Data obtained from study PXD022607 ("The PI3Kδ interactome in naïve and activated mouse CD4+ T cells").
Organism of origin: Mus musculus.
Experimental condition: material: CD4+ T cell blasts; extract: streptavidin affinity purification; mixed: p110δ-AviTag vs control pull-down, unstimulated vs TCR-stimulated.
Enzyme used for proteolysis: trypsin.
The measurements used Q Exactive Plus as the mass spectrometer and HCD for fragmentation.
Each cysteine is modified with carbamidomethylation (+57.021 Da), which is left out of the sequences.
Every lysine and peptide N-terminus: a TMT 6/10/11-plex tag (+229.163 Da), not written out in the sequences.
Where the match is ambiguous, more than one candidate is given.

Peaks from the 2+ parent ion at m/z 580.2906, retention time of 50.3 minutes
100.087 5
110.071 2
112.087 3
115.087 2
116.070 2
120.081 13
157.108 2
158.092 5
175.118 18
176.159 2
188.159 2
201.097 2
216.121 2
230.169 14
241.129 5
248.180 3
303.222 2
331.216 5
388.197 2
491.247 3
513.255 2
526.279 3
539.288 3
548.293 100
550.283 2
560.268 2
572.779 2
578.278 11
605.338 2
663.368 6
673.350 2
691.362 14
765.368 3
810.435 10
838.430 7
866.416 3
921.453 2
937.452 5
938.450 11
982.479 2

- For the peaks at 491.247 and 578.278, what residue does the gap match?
  Gap 87.031: serine (S), residue mass 87.032.

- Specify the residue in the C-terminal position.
  R (arginine).

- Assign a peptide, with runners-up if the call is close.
  #1 TCSLFM(ox)R, very strong

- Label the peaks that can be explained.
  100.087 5 ?
110.071 2 ?
112.087 3 R-NH3 immonium
115.087 2 ?
116.070 2 ?
120.081 13 F immonium
157.108 2 y1-H2O
158.092 5 y1-NH3
175.118 18 y1
176.159 2 ?
188.159 2 ?
201.097 2 ?
216.121 2 ?
230.169 14 tag ion
241.129 5 ?
248.180 3 ?
303.222 2 a1
331.216 5 b1
388.197 2 ?
491.247 3 b2
513.255 2 ?
526.279 3 ?
539.288 3 ?
548.293 100 precursor-CH4SO++
550.283 2 a3
560.268 2 b3-H2O
572.779 2 ?
578.278 11 b3
605.338 2 y5-CH4SO
663.368 6 a4
673.350 2 b4-H2O
691.362 14 b4
765.368 3 y6-CH4SO
810.435 10 a5
838.430 7 b5
866.416 3 ?
921.453 2 ?
937.452 5 ?
938.450 11 ?
982.479 2 ?